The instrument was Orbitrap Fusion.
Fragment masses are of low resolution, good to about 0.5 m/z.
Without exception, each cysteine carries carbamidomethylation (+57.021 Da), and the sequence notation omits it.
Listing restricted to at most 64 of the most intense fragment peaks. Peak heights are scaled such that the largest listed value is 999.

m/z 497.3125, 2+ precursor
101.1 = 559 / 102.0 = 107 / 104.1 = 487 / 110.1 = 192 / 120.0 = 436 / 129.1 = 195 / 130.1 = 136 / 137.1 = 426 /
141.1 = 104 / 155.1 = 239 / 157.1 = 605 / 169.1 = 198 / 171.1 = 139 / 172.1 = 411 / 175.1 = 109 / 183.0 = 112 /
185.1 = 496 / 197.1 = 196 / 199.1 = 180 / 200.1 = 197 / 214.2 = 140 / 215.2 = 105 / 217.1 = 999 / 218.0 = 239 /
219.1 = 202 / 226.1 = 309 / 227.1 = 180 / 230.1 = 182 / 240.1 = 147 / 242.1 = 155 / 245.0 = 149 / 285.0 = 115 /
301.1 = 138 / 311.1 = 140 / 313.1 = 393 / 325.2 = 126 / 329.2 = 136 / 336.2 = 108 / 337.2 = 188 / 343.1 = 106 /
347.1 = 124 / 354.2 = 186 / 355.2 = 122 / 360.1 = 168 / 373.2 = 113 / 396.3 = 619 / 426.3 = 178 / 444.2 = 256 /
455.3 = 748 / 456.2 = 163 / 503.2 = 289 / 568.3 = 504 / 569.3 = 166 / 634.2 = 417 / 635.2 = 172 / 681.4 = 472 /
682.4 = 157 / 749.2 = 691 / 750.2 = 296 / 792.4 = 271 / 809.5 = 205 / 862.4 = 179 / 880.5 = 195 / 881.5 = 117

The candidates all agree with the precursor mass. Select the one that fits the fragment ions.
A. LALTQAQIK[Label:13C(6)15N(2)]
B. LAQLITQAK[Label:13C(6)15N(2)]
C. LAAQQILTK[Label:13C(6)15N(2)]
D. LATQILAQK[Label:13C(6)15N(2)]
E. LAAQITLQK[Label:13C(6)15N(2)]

B, LAQLITQAK[Label:13C(6)15N(2)]. Matched b and y ion counts: 5 for A, 12 for B, 5 for C, 6 for D and 5 for E.

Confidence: almost certain, 99%
Fragment annotation: 155.1 -> y1, 226.1 -> y2, 354.2 -> y3, 455.3 -> y4, 568.3 -> y5, 681.4 -> y6, 809.5 -> y7, 880.5 -> y8, 185.1 -> b2, 313.1 -> b3, 426.3 -> b4, 137.1 -> y1-H2O, 336.2 -> y3-H2O, 337.2 -> y3-NH3, 792.4 -> y7-NH3, 157.1 -> a2, 456.2 -> y4 isotope, 569.3 -> y5 isotope, 682.4 -> y6 isotope, 881.5 -> y8 isotope